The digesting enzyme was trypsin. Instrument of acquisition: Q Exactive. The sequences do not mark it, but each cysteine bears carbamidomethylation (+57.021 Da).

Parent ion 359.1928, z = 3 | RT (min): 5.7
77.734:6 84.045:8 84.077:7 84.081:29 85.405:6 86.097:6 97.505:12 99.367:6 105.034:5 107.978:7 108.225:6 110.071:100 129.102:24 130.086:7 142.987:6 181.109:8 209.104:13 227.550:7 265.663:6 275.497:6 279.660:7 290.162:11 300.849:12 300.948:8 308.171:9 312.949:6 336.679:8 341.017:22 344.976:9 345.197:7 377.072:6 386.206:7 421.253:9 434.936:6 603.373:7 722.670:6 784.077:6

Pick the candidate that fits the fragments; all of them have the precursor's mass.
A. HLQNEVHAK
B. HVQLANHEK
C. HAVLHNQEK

Answer: C
Tally of matched b and y ions: 0 for A, 0 for B and 5 for C.

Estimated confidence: secure, 98%
Identified fragments:
* 209.10 = b2
* 308.17 = b3
* 421.25 = b4
* 279.66 = b5 2+
* 336.68 = b6 2+
* 129.10 = y1-H2O
* 130.09 = y1-NH3
* 386.21 = y3-H2O
* 290.16 = b3-H2O
* 181.11 = a2
* 84.05 = E-H2O immonium
* 84.08 = K-NH3 immonium
* 86.10 = L/I immonium
* 110.07 = H immonium